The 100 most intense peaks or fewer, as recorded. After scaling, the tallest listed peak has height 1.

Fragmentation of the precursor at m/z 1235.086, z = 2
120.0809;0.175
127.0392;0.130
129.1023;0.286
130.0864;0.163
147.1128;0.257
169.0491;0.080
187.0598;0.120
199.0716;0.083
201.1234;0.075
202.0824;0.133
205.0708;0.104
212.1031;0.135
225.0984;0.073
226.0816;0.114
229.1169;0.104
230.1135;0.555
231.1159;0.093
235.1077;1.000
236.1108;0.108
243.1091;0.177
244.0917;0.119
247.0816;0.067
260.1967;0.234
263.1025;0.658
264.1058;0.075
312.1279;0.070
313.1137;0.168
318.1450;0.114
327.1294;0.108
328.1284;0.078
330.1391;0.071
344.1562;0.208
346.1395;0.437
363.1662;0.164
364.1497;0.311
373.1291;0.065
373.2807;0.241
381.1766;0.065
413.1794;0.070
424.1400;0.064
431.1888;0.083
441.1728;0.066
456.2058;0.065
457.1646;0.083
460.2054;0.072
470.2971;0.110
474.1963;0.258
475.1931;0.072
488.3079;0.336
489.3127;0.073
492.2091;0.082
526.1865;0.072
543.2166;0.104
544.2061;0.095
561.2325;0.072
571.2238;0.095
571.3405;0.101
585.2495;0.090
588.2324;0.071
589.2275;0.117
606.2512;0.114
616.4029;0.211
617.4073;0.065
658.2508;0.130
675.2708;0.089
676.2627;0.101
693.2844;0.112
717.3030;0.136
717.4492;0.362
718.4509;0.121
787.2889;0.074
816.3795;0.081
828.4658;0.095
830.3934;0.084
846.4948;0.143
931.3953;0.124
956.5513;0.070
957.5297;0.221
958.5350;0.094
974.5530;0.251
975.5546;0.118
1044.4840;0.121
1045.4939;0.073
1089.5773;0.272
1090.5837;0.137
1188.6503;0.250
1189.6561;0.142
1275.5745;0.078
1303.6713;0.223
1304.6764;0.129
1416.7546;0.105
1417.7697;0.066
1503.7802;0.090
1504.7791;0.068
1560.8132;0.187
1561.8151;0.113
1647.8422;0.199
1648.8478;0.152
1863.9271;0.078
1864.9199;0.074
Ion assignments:
F immonium 120.0809
y1-H2O 129.1023
y1-NH3 130.0864
y1 147.1128
internal SL 201.1234
internal NS 202.0824
internal TQ-H2O 212.1031
internal LD 229.1169
internal TQ 230.1135
internal TQ iso1 231.1159
a2 235.1077
a2 iso1 236.1108
internal QN 243.1091
internal DQ 244.0917
y2 260.1967
b2 263.1025
b2 iso1 264.1058
internal QNS-H2O 312.1279
internal QNS 330.1391
internal TQN 344.1562
b3-H2O 346.1395
b3 364.1497
y3 373.2807
internal TQNS 431.1888
y4-H2O 470.2971
b4-H2O 474.1963
y4 488.3079
y4 iso1 489.3127
b4 492.2091
b5-NH3 589.2275
b5 606.2512
y5 616.4029
y5 iso1 617.4073
b6-H2O 675.2708
b6-NH3 676.2627
b6 693.2844
y6 717.4492
y6 iso1 718.4509
y7 846.4948
y8-NH3 957.5297
y8-NH3 iso1 958.5350
y8 974.5530
y8 iso1 975.5546
y9 1089.5773
y9 iso1 1090.5837
y10 1188.6503
y10 iso1 1189.6561
y11 1303.6713
y11 iso1 1304.6764
y12 1416.7546
y12 iso1 1417.7697
y13 1503.7802
y13 iso1 1504.7791
y14 1560.8132
y14 iso1 1561.8151
y15 1647.8422
y15 iso1 1648.8478
y17 1863.9271
y17 iso1 1864.9199
Potential peptides: {"DFTQNSESGSLDVDQETKDLLK": 0.99}
Molecular formula: C103H165N27O43; Theoretical neutral mass: 2468.1555 Da; Explained intensity: 74%; Bonds covered: 20 of 21; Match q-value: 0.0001; Protein: Ribosomal protein S17e (AA0117_g1326, A0A177DY93); Position in protein: 92-113; Specificity: one end was not made by the enzyme

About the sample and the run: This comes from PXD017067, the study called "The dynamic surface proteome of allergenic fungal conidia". The sample: organism: Alternaria alternata; material: resting conidia. Proteolysis was carried out with trypsin. Instrument: Q Exactive.